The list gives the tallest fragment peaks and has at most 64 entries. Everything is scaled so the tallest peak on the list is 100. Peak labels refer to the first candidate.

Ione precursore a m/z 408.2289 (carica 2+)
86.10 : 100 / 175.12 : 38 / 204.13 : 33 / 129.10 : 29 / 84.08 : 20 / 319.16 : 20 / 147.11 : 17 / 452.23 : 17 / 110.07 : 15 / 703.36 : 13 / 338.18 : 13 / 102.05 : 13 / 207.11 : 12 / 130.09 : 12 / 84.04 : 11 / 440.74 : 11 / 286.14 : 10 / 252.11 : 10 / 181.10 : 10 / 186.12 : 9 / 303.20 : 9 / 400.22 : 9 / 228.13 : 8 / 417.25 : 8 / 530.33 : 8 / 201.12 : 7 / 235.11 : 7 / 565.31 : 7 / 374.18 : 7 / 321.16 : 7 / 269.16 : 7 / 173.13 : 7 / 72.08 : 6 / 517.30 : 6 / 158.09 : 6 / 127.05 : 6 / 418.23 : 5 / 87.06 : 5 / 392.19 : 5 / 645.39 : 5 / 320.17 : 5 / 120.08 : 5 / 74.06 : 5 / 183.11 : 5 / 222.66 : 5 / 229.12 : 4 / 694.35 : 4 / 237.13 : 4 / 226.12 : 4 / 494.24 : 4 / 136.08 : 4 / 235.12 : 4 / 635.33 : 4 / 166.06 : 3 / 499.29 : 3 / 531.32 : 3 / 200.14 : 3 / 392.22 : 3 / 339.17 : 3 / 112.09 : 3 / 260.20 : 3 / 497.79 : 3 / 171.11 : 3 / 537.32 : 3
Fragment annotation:
72.08	Imm-V
84.04	Imm-E-H2O
84.08	Imm-K-NH3
86.10	Imm-L/I
102.05	Imm-E
129.10	y1-H2O
130.09	y1-NH3
147.11	y1
186.12	y2-H2O
204.13	y2
319.16	y3
320.17	y3 M+1
400.22	y4-H2O
418.23	y4
531.32	y5
Sequence: [Acetyl]-EILVDGK (confidence 99%)
Formula: C36H62N8O13; Calculated monoisotopic mass: 814.4436 Da; Explained intensity: 46%

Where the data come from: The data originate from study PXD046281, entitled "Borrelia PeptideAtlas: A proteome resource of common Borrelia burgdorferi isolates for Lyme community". Sample species: Borreliella burgdorferi. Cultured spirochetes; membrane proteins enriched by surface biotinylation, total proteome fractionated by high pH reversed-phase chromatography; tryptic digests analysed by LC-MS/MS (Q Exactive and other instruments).